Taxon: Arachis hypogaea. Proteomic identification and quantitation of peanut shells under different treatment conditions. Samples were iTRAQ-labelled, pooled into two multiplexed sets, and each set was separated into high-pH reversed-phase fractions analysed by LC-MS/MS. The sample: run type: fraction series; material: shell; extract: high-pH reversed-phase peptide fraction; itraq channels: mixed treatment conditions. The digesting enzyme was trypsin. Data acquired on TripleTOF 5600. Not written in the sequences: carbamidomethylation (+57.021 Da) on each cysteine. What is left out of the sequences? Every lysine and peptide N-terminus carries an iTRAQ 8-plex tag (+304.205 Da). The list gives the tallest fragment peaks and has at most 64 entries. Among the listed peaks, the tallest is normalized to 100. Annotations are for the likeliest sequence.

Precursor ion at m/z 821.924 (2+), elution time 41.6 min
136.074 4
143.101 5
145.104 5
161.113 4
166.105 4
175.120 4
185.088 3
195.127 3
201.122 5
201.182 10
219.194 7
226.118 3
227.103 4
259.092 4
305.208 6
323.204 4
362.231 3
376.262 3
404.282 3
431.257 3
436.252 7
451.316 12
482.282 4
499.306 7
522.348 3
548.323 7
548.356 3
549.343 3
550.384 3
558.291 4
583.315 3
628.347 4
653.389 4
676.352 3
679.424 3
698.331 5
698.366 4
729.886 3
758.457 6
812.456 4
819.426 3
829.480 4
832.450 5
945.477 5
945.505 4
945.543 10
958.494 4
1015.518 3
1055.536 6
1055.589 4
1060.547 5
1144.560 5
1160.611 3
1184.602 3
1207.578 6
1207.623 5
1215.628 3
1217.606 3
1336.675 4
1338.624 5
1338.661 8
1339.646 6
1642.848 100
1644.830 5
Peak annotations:
  175.120 y1
  436.252 b1
  482.282 y4-NH3
  499.306 y4
  583.315 b2
  628.347 y5
  945.505 y8
  1015.518 b6
  1060.547 y9
  1144.560 b7
  1207.623 y10
  1642.848 precursor
Match: MFDLGFEPQVR
Posterior probability: 90%
Modifications: only the fixed ones; Chemical formula: C68[13C]7H115N18[15N]O20S